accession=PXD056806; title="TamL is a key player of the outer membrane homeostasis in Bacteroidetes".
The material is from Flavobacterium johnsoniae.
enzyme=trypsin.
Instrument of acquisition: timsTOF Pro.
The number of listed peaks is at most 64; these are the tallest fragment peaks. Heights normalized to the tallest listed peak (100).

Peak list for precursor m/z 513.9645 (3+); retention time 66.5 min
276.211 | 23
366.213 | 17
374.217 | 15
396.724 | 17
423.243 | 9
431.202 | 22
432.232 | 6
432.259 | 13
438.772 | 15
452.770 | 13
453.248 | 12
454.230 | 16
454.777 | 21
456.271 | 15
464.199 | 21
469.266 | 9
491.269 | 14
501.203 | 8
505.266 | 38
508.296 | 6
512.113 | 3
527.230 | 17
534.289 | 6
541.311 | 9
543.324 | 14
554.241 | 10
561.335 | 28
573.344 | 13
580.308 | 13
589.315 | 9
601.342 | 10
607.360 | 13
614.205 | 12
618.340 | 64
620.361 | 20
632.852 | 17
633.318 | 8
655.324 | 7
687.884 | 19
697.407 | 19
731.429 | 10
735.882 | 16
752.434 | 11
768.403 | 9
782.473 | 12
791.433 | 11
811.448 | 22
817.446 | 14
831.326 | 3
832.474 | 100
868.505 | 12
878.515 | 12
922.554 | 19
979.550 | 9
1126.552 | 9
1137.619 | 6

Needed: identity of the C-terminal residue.
The residue is lysine (K).

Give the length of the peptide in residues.
Peptide length = 13 residues.

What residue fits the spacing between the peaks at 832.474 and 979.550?
The distance between the peaks is 147.076, which fits the residue mass of phenylalanine (F), 147.068.

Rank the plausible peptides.
FKATLFTLIDDKK
Confidence: 0.99

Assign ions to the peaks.
366.213  y6++
396.724  b7-NH3++
452.770  b8-H2O++
505.266  y4
508.296  prec-NH3+++
543.324  b5-H2O
561.335  b5
618.340  y5
632.852  y11++
731.429  y6
791.433  b7-H2O
832.474  y7
922.554  b8
979.550  y8

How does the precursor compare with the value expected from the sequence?
Referenced to the computed m/z of 513.9642, the error is +0.5 ppm.

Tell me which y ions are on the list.
y4, y5, y6, y7, y8 and y11.

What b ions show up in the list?
b5 and b8.